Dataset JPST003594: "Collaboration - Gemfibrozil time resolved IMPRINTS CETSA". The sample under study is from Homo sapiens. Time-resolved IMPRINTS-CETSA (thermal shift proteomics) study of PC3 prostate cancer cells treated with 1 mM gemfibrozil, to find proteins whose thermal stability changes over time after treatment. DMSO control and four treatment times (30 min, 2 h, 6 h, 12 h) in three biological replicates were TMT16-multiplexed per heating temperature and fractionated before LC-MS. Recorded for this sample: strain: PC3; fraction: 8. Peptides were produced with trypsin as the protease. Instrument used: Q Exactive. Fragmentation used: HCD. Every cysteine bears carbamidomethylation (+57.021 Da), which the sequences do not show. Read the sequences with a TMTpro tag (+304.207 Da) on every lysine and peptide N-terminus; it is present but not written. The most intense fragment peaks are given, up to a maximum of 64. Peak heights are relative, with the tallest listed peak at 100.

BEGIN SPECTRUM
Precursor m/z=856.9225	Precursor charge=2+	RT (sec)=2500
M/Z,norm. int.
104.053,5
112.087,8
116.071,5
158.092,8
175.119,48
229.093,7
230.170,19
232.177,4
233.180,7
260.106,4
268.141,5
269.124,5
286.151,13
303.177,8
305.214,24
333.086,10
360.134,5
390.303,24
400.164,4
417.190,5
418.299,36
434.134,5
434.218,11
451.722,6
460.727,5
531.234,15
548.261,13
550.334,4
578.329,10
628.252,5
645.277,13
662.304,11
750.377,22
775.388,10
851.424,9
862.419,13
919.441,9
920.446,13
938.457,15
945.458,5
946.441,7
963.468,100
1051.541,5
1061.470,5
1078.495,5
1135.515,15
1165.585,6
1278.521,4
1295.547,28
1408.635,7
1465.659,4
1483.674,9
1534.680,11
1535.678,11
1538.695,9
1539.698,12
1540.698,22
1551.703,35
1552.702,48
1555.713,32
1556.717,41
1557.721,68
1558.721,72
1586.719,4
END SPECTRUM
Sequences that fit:
1. LCGDTSLNNMQR, 99%
Modified residues: only the fixed ones
Elemental formula: C62[13C]7H118N20[15N]2O24S2
Mass error: -0.1 ppm
Matched intensity: 54%
Cleavages seen: 11 of 11
Protein: Importin-5 (IPO5, O00410)
Protein positions: 265-276
Taxon: Homo sapiens
Neutral mass: 1711.830 Da
Interpreted peaks:
ion	m/z
y1	175.119
y2	303.177
y3	434.218
y4	548.261
y5	662.304
y6	775.388
y7	862.419
y8	963.468
y9	1078.495
y10	1135.515
y11	1295.547
b1	418.299
b2	578.329
b4	750.377
b5	851.424
b6	938.457
b7	1051.541
b8	1165.585
y1-NH3	158.092
y2-NH3	286.151
y3-NH3	417.190
y4-NH3	531.234
y5-NH3	645.277
y8-H2O	945.458
y8-NH3	946.441
y9-NH3	1061.470
y11-NH3	1278.521
b6-H2O	920.446
a1	390.303
a2	550.334
int(NN)	229.093
int(MQ)	260.106
int(CGD)	333.086
int(NNM)	360.134
int(CGDT)	434.134
imm. M	104.053
imm. R-NH3	112.087
cleaved tag	305.214